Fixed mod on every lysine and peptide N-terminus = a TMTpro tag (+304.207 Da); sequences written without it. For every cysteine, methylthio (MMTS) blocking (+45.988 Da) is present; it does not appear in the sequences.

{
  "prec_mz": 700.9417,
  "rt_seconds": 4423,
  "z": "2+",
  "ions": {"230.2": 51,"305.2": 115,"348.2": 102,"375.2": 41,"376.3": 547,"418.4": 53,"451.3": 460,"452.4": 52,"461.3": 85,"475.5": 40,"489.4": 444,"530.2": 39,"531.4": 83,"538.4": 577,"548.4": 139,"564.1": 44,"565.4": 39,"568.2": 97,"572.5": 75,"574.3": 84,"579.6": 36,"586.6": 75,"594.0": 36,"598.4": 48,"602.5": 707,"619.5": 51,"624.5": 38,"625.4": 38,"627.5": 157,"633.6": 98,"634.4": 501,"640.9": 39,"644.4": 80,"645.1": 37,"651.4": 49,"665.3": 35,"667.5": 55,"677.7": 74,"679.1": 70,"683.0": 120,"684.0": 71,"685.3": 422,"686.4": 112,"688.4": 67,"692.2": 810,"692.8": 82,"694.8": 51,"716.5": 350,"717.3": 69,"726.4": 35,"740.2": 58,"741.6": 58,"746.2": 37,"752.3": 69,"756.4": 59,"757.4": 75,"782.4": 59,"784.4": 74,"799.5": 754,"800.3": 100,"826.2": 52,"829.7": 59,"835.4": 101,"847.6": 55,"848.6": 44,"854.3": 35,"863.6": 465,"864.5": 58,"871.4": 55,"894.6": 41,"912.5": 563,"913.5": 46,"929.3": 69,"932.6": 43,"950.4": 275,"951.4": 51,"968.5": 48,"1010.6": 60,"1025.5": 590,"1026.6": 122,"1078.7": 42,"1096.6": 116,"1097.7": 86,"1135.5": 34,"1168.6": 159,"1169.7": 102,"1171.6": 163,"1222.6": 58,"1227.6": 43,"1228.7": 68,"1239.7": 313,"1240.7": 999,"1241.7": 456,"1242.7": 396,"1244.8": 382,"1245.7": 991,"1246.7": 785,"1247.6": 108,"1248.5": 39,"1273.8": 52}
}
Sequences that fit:
1. ALLNFSK (secure)
Molecular formula: C53[13C]14H111N11[15N]4O16
Theoretical neutral mass: 1399.8684 Da
Explained intensity: 47%
Cleavages seen: 6 of 6
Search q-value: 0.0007
Species: Homo sapiens
Order taken from the database: none
Peak identities: 451.3 = y1; 538.4 = y2; 685.3 = y3; 799.5 = y4; 912.5 = y5; 1025.5 = y6; 376.3 = b1; 489.4 = b2; 602.5 = b3; 716.5 = b4; 863.6 = b5; 950.4 = b6; 667.5 = y3-H2O; 782.4 = y4-NH3; 932.6 = b6-H2O; 348.2 = a1; 461.3 = a2; 574.3 = a3; 692.2 = p-H2O++; 452.4 = y1 isotope; 686.4 = y3 isotope; 717.3 = b4 isotope; 800.3 = y4 isotope; 864.5 = b5 isotope; 913.5 = y5 isotope; 951.4 = b6 isotope; 1026.6 = y6 isotope

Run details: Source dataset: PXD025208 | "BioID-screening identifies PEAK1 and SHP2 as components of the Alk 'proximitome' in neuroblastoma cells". Biological source: Homo sapiens. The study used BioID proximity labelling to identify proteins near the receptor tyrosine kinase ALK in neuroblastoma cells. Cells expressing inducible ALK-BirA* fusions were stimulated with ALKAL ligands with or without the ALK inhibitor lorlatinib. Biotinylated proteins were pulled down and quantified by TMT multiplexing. Sample conditions: strain: neuroblastoma cell line expressing inducible ALK-BirA*; material: cells; extract: streptavidin pull-down of biotinylated proteins. Digestion protease: trypsin. Spectra from Orbitrap Fusion Lumos, fragmentation method CID. The fragment scans are low resolution (about ±0.5 m/z).